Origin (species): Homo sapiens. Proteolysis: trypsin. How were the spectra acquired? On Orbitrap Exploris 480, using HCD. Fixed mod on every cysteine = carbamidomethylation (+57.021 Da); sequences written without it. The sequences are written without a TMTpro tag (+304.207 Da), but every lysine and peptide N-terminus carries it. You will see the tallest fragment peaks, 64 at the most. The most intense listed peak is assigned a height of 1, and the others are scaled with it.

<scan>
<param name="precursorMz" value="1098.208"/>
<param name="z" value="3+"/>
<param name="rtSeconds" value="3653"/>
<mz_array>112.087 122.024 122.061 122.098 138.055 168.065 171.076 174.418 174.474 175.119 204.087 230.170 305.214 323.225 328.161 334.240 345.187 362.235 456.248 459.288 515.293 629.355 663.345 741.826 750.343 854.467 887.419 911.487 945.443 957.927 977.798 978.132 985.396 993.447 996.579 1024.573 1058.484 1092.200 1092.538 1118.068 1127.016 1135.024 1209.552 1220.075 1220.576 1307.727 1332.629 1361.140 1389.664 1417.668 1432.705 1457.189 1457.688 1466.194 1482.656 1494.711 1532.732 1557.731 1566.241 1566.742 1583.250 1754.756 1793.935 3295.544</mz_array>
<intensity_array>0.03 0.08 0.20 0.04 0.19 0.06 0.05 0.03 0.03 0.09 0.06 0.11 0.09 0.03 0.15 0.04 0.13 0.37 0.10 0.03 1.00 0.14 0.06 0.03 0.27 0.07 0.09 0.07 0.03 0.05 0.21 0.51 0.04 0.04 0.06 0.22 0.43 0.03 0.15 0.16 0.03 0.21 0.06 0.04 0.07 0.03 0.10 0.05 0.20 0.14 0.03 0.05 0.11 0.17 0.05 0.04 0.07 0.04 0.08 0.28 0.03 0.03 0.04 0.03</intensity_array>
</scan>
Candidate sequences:
1. GPP(+15.99)GPQGLP(+15.99)GLAGTAGEP(+15.99)GRDGNP(+15.99)GSDGLP(+15.99)GR (prob. 0.40)
2. none of these (prob. 0.60)
Measured neutral mass: 3291.602 Da
Marked peaks: 515.293 is y5, 978.132 is y31+++ isotope, 1058.484 is y11, 362.235 is b1, 750.343 is y15++, 1024.573 is b8, 977.798 is y31+++, 1135.024 is y24++, 1389.664 is b27++, 1466.194 is y31++, 1118.068 is b21++, 1092.538 is p-NH3+++, 328.161 is y3-NH3, 629.355 is b4, 1417.668 is y30++, 345.187 is y3, 1457.688 is y31-NH3++, 1332.629 is y28++, 175.119 is y1, 887.419 is y9, 305.214 is cleaved tag, 1220.576 is y26++ isotope, 911.487 is b7, 854.467 is b6, 996.579 is a8, 171.076 is int P(+15.99)G, 957.927 is y20++, 1361.140 is y29++, 1457.189 is y31-H2O++, 1482.656 is y15-NH3, 993.447 is y21++, 1220.075 is y26++, 1793.935 is b17, 334.240 is a1, 1092.200 is p-H2O+++, 112.087 is imm(R-NH3), 1307.727 is b11, 459.288 is b2, 945.443 is y30+++, 741.826 is y15-NH3++